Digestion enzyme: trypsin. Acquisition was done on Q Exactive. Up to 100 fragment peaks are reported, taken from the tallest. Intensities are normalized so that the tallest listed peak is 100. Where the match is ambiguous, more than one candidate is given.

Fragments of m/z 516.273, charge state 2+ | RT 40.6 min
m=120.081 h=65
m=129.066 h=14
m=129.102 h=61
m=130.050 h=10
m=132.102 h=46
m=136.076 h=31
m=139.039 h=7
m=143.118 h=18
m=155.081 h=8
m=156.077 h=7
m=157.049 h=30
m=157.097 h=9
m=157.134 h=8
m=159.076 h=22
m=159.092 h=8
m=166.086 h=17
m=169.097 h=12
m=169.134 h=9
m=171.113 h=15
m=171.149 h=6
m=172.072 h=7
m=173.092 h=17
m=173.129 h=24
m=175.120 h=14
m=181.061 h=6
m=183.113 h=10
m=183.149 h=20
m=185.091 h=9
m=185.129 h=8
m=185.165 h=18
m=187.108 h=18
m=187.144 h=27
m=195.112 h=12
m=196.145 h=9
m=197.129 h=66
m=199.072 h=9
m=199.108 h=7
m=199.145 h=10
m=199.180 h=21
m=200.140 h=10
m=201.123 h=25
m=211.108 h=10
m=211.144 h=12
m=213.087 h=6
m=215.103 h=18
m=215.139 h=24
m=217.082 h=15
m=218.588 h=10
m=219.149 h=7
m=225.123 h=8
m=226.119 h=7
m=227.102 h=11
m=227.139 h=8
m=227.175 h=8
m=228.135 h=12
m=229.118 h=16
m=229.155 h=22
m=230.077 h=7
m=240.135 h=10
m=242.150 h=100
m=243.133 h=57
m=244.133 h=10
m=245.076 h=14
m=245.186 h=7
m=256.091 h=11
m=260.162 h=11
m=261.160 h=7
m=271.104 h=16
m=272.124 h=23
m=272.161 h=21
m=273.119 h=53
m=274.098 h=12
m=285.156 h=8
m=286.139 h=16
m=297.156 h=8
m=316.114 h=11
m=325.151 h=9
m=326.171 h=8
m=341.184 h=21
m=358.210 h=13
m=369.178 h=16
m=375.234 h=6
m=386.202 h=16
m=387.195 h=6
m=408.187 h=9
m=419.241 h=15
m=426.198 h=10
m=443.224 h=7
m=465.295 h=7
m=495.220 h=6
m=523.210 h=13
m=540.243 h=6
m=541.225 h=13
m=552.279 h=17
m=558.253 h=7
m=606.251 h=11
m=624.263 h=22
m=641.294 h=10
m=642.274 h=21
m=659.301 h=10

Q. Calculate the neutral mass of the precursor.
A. Neutral mass = 2 × (m/z − 1.00728) = 1030.531 Da.

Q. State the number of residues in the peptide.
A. It contains 10 residues.

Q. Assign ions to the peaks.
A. 132.102 is y1, 260.162 is y2, 159.076 is b2, 273.119 is b3, 386.202 is b4, 443.224 is b5, 558.253 is b6, 659.301 is b7, 242.150 is y2-H2O, 243.133 is y2-NH3, 256.091 is b3-NH3, 369.178 is b4-NH3, 426.198 is b5-NH3, 540.243 is b6-H2O, 541.225 is b6-NH3, 641.294 is b7-H2O, 642.274 is b7-NH3, 358.210 is a4

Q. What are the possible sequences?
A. TGNLGDTIQI [99%]